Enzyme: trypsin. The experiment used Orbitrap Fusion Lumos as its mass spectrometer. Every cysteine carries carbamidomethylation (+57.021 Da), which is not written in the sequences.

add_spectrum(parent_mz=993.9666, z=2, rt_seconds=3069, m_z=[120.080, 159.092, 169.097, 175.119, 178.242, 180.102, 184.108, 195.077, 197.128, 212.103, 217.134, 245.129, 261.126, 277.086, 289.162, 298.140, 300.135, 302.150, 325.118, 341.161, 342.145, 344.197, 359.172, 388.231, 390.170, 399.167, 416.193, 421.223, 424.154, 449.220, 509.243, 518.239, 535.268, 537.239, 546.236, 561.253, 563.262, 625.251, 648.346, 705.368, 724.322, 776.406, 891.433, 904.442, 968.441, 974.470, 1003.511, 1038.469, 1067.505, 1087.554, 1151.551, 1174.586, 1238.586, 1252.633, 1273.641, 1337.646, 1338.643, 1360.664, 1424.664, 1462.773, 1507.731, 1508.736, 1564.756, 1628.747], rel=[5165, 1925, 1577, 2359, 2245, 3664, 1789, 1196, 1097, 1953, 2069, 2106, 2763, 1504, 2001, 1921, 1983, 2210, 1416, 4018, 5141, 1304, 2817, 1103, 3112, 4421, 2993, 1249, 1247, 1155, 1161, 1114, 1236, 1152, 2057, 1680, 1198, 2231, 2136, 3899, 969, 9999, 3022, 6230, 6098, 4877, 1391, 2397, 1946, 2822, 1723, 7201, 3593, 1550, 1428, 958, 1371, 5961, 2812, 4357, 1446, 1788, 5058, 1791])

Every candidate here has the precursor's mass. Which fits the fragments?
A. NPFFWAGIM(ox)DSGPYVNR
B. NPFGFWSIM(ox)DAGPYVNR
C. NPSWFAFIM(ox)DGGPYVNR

Selected: B, NPFGFWSIM(ox)DAGPYVNR. b and y ions matched to peaks: 8 for A, 16 for B and 6 for C.

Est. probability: 0.90
Fragment annotation: 120.080 [imm(F)], 159.092 [imm(W)], 175.119 [y1], 184.108 [a2], 195.077 [b2-17], 212.103 [b2], 217.134 [internal PF-28], 245.129 [internal PF], 289.162 [y2], 302.150 [internal PFG], 341.161 [b3-18], 342.145 [b3-17], 359.172 [b3], 388.231 [y3], 399.167 [b4-17], 416.193 [b4], 449.220 [internal PFGF], 535.268 [a5], 546.236 [b5-17], 563.262 [b5], 648.346 [y5], 705.368 [y6], 776.406 [y7], 891.433 [y8], 974.470 [y9-64], 1038.469 [y9], 1087.554 [y10-64], 1151.551 [y10], 1174.586 [y11-64], 1238.586 [y11], 1360.664 [y12-64], 1424.664 [y12], 1507.731 [y13-64], 1508.736 [y13-64 M+1], 1564.756 [y14-64], 1628.747 [y14]
Apparently also in the isolation window: LM(ox)EFLGNVVPFVSEM(ox)DK/2 at m/z 993.97, with 261.126 [b2], 390.170 [b3], 537.239 [b4], 625.251 [y5], 724.322 [y6], 968.441 [y8], 1067.505 [y9], 1337.646 [y12]